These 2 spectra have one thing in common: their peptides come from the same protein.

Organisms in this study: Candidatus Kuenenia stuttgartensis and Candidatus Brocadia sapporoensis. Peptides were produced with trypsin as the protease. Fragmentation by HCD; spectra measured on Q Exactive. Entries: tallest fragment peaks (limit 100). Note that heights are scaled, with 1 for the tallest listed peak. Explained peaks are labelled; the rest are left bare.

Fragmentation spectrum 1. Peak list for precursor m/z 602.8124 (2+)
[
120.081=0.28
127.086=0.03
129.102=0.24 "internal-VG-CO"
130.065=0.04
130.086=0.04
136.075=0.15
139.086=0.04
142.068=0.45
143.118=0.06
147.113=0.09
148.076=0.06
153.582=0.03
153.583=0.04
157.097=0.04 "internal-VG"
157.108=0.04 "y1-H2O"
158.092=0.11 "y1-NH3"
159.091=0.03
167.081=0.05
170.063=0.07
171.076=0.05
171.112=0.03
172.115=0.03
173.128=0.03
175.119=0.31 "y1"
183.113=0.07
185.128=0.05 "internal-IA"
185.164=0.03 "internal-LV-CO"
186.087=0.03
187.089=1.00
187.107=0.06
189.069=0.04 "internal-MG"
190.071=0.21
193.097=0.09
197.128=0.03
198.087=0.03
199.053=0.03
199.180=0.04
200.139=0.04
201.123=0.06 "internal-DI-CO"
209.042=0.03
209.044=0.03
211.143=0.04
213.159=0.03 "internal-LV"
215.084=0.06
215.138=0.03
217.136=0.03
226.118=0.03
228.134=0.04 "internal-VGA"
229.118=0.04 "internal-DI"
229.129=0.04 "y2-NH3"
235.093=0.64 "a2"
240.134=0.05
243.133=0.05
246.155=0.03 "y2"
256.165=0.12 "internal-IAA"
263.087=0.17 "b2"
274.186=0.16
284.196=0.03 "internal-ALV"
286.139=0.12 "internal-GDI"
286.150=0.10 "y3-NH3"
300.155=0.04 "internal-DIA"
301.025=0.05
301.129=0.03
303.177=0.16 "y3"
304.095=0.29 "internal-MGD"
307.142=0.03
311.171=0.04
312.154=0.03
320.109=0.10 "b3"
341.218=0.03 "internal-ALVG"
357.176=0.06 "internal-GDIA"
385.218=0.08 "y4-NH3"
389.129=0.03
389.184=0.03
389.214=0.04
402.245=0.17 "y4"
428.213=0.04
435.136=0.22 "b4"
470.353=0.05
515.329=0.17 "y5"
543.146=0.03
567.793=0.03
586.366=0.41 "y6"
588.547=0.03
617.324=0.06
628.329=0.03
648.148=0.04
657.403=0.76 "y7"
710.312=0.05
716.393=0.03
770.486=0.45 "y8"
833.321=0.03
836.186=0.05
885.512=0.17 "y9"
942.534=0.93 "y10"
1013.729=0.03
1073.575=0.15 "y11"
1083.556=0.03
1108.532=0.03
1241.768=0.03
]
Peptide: MMGDIAALVGAR, very strong

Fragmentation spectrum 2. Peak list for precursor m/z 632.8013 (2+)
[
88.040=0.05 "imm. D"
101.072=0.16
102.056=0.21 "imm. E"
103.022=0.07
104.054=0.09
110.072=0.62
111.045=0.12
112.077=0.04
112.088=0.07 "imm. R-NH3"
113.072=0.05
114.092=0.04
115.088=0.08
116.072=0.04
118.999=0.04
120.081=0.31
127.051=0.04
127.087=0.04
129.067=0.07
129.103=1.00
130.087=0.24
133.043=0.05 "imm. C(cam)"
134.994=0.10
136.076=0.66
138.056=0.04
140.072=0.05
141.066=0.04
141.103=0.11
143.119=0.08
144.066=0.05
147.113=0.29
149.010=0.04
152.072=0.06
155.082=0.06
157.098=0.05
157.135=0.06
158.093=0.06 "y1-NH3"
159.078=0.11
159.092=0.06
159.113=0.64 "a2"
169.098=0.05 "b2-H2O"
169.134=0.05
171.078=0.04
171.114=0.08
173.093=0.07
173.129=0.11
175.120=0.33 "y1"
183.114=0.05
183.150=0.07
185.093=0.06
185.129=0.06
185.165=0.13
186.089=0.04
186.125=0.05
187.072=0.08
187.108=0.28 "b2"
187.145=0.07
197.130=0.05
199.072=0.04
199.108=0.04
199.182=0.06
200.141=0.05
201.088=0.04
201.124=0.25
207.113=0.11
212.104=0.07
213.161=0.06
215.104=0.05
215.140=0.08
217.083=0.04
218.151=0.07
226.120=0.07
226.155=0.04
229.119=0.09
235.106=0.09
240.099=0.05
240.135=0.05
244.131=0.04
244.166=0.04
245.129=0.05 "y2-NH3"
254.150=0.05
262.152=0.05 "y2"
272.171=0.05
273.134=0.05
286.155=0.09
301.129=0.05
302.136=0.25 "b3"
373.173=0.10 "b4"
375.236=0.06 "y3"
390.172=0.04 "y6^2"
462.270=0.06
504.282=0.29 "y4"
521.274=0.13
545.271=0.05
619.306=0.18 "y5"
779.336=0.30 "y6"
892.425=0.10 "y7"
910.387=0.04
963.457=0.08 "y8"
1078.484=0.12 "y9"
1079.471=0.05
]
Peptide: SVDALC[+57.0215]N[+0.9840]ELSR, very strong

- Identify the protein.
  Chaperonin GroEL (groEL, Q1PZK4, Kuenenia stuttgartiensis).

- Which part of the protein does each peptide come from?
  SVDALCNELSR (123-133), MMGDIAALVGAR (288-299).

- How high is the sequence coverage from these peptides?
  The protein has 537 residues and they cover 23 of them (4%).